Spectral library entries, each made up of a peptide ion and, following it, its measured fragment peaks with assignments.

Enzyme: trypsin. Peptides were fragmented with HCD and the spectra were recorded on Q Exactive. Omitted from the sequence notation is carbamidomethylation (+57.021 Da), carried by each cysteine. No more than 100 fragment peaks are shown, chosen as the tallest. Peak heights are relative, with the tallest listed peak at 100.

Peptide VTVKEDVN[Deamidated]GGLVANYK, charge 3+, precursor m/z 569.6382
  120.0810,41.9
  127.0500,5.1
  128.1070,15.2
  129.1026,100.0 y1-H2O
  130.0864,29.3 y1-NH3
  132.0807,4.4
  136.0759,43.6 imm. Y
  138.0912,4.9
  141.0658,5.1
  143.1183,32.4
  145.0609,4.9
  147.1129,45.3 y1
  155.1174,5.9
  157.1339,7.9
  158.0924,18.5
  159.0916,10.4
  169.0608,4.9
  171.1129,28.7
  173.0565,7.4
  173.0927,6.2
  173.1289,29.8 a2
  175.1191,14.6
  181.0967,4.8
  183.1134,16.1 b2-H2O
  183.1494,13.0
  185.1281,5.2
  185.1647,6.4
  186.0878,11.5
  186.1238,4.6
  187.1439,5.1
  195.0879,5.4
  197.1285,4.5
  199.1092,7.3
  199.1805,8.8
  201.0867,5.2
  201.1237,30.8 b2
  209.0930,4.8
  211.1442,8.2
  215.1395,6.5
  220.2814,6.5
  223.1083,10.4
  228.1346,4.5 int(GGL)
  228.1705,5.3
  230.0769,7.5 int(N[Deamidated]GG)
  239.1140,5.5
  240.1336,4.7
  246.1566,5.8
  249.1601,26.0
  250.1194,6.0
  260.1977,6.1
  276.1723,6.7
  277.1554,33.4
  282.1821,7.4 b3-H2O
  285.1542,10.3 int(VAN)
  294.1505,6.0
  294.1814,57.6
  299.1721,4.5
  300.1559,14.8
  307.1436,5.4
  310.1756,19.1 y2
  315.1678,8.9
  354.2126,5.3 y6^2
  355.1592,4.7 int(KED-H2O)
  373.1736,6.6 int(KED)
  379.1992,5.3
  382.2107,5.7
  395.2027,7.3
  407.1938,9.0 y3-NH3
  407.2628,5.2
  420.2262,8.8
  424.2192,19.1 y3
  428.2888,8.9 b4
  472.2393,15.4 b9^2
  478.2274,7.0 y4-NH3
  495.2561,44.1 y4
  518.2320,5.5
  528.3156,38.2
  532.7092,8.4
  539.6960,6.7
  541.3721,4.9
  543.3111,4.7
  573.2988,5.3
  594.3254,43.9 y5
  641.3964,7.1
  657.4040,6.0
  672.3564,13.9 b6
  728.4293,28.3
  735.3641,4.5
  764.4368,7.1 y7
  771.4318,5.9 b7
  821.4525,16.6 y8
  828.4573,13.2
  841.5179,8.9
  901.4243,12.0
  930.5408,6.9
  936.4841,17.5 y9
  970.5583,9.8
  1000.4987,6.9 b10
  1041.6025,7.2
  1150.5790,4.7 y11
Assignment confidence: very high, 99%

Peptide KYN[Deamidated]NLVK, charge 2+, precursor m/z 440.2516
  120.0816,16.1
  128.1075,4.0
  129.0663,2.9
  129.1029,100.0 y1-H2O
  130.0659,2.1
  130.0869,42.8 y1-NH3
  130.0969,2.8
  136.0763,30.6 imm. Y
  138.0925,2.3
  141.0661,3.0
  143.1184,5.1
  147.1134,45.8 y1
  155.1182,2.9
  158.0928,6.7
  159.0924,2.2
  166.0620,2.2
  171.1131,2.8
  173.1291,4.1
  175.1197,17.6
  183.1502,7.8
  184.0724,2.4
  185.1659,6.0
  186.1246,2.2
  187.1446,2.7
  198.1249,2.3
  199.1089,4.2
  200.0861,3.8
  200.1398,4.6
  201.1243,3.1
  202.0831,2.5
  204.1360,3.6
  209.1411,2.2
  213.1606,4.0
  226.1198,4.9
  228.0804,2.9
  228.1353,5.2
  228.1712,2.3 y2-H2O
  230.0781,21.2
  240.1348,3.1
  243.1472,2.2
  246.1279,2.1
  246.1819,12.5 y2
  247.1462,7.5
  248.1623,2.9
  249.1609,4.6
  258.1467,3.7
  267.1499,6.2
  274.1562,2.9 b2-H2O
  275.1407,2.4 b2-NH3
  292.1671,2.6 b2
  294.1832,5.9
  295.1464,2.6
  297.1578,2.1
  298.1413,2.9
  315.1667,6.3
  325.1537,2.3
  327.2047,4.8 int(NLV)
  337.1891,2.6
  341.2675,2.2
  343.1622,21.9 int(N[Deamidated]NL)
  355.1998,5.5
  359.2658,3.9 y3
  375.1307,2.0
  389.1829,3.2 b3-H2O
  393.1420,7.7 int(YN[Deamidated]N)
  407.1953,4.0 b3
  423.2346,2.1
  424.2302,26.2
  425.2053,2.2
  431.7401,2.6 p-NH3^2
  432.2549,4.3
  442.2284,5.7 int(N[Deamidated]NLV)
  461.2068,4.7
  473.3130,9.7 y4
  474.2181,3.4
  478.2312,8.6
  489.2037,2.3
  503.2271,2.2 b4-H2O
  504.2133,10.1 b4-NH3
  506.2272,6.8 int(YN[Deamidated]NL)
  521.2364,7.6 b4
  549.2734,2.5
  560.2760,3.9
  577.3018,3.6
  588.3395,16.6 y5
  589.3085,3.0
  602.3158,2.7
  604.3348,5.8
  606.3249,3.0 a5
  609.2833,3.0
  617.2990,7.4 b5-NH3
  634.3175,7.1 b5
  636.3097,3.9
  637.3104,7.5
  652.3895,2.7
  666.3406,2.8
  683.3588,2.2
  708.3510,2.8
  751.4014,18.1 y6
  779.3625,3.4
Assignment confidence: very high, 98%

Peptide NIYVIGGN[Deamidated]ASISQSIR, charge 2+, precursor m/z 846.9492
  136.0758,56.1 imm. Y
  141.1023,5.8
  155.1179,9.3
  159.0761,1.4 int(AS)
  171.1130,1.1 int(IG)
  175.1191,12.5 y1
  183.1129,8.9
  185.1646,3.2 int(VI-CO)
  200.1395,99.8 a2
  211.1089,1.2 b2-NH3
  213.1593,1.5 int(VI)
  214.1188,1.1
  216.0973,1.0 int(SQ)
  228.1344,84.5 b2
  235.1441,22.7 int(YV-CO)
  249.1598,1.9 int(IY-CO)
  259.1434,1.3
  263.1392,18.4 int(YV)
  277.1546,4.3 int(IY)
  285.1566,1.4
  286.1550,1.2
  287.1385,1.4
  288.2022,2.7 y2
  296.1974,1.6
  303.2066,1.3
  327.2031,4.3 int(VIGG)
  331.2020,2.8
  332.1608,3.5
  341.2196,2.1
  346.1757,5.4
  358.2120,2.9 y3-NH3
  363.2020,7.0 a3
  373.1872,6.5 b3-H2O
  374.1701,4.7 b3-NH3
  375.2360,4.1 y3
  376.2233,4.8 int(IYV)
  377.1829,5.0
  386.2076,2.8
  391.1977,100.0 b3
  398.2008,1.2
  403.1981,1.9
  404.2176,2.8
  414.2024,1.0
  445.2422,2.1
  459.2603,1.6
  462.2710,5.3 a4
  473.2373,2.8 b4-NH3
  483.2197,1.0
  490.2664,25.3 b4
  503.2954,2.4 y4
  504.2896,1.6
  530.2597,1.0
  558.3305,1.6
  573.3017,2.2 y5-NH3
  590.3259,12.4 y5
  603.3474,1.8 b5
  703.4094,5.9 y6
  790.4427,14.6 y7
  843.4725,1.7 y8-H2O
  844.4553,1.1 y8-NH3
  861.4784,52.8 y8
  930.5046,2.8
  958.4920,2.5 y9-H2O
  976.5060,16.2 y9
  1015.5190,1.3 y10-H2O
  1016.5091,1.1 y10-NH3
  1032.5380,2.1
  1033.5282,26.4 y10
  1056.5107,1.1
  1072.5387,3.6 y11-H2O
  1073.5258,3.6 y11-NH3
  1089.5665,9.7
  1090.5498,90.3 y11
  1185.6219,3.2 y12-H2O
  1202.6516,6.6
  1203.6344,61.6 y12
  1301.7179,1.7
  1302.7030,19.1 y13
  1465.7657,6.9 y14
Assignment confidence: very high, 99%

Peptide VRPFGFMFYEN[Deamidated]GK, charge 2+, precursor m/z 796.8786
  120.0809,50.0 imm. F
  129.1024,74.0 y1-H2O
  130.0863,36.2 y1-NH3
  136.0755,40.1 imm. Y
  141.1020,5.8
  143.1181,4.7
  147.1126,35.5 y1
  148.0602,5.4
  155.0813,6.5
  157.1333,4.5
  169.0972,7.6
  171.0773,4.5
  171.1121,15.9
  173.0923,19.2
  175.1191,5.2
  183.1492,19.7
  185.1281,5.8
  186.1233,14.0 y2-H2O
  187.1073,9.9 y2-NH3
  197.1284,10.9
  201.0869,17.8
  204.1342,100.0 y2
  211.1436,6.3
  212.1035,5.3
  213.0870,5.1
  215.1395,7.2
  217.1335,5.0
  219.0963,8.7
  233.1647,7.3
  239.1503,48.5 b2-NH3
  239.1738,7.4
  240.1330,5.4
  242.1502,5.3
  243.1334,5.6
  251.1490,5.3
  256.1775,20.3 b2
  258.1453,17.9
  261.1593,7.4
  267.1484,11.3
  273.1582,10.8
  275.1245,5.4
  276.1559,18.6
  283.1407,9.5
  284.1970,30.2
  286.1379,9.3
  293.1118,5.7 int(YE)
  295.1432,19.9
  301.1496,13.0 y3-H2O
  318.1805,7.9
  319.1607,60.4 y3
  330.1301,7.1
  332.1956,8.1
  340.1854,11.9
  366.1785,13.2
  386.2437,9.1
  394.2154,7.9
  403.2698,6.4
  412.1822,5.0
  415.1844,5.6
  430.1930,15.1 y4-H2O
  431.2642,6.1
  448.2039,26.0 y4
  449.2181,12.5 int(PFGF)
  451.7273,4.6
  453.2686,4.3
  465.2488,7.3
  479.2666,4.8
  533.3107,4.4
  561.2888,22.2
  566.2534,5.5
  568.2763,4.4
  593.2545,4.8 y5-H2O
  611.2623,6.1 y5
  674.3714,13.3
  703.3137,6.4
  704.3818,9.5 b6
  758.3393,5.5 y6
  774.3560,5.2
  803.4102,17.6
  804.3998,5.5
  807.4443,5.1
  835.4300,19.0 b7
  864.9039,5.0
  897.4478,7.0
  921.4615,4.8
  954.5012,21.0 a8
  982.4938,24.6 b8
  1013.5304,7.4
  1014.5542,5.5
  1077.0314,5.9
  1085.5405,6.2
  1117.5613,21.4 a9
  1119.5769,5.4
  1145.5564,13.6 b9
  1246.6084,23.1 a10
  1274.6022,19.6 b10
  1275.6140,20.8 b10 isotope
  1276.5964,4.9
  1292.6046,10.5
  1389.6332,25.3 b11
Assignment confidence: very high, 99%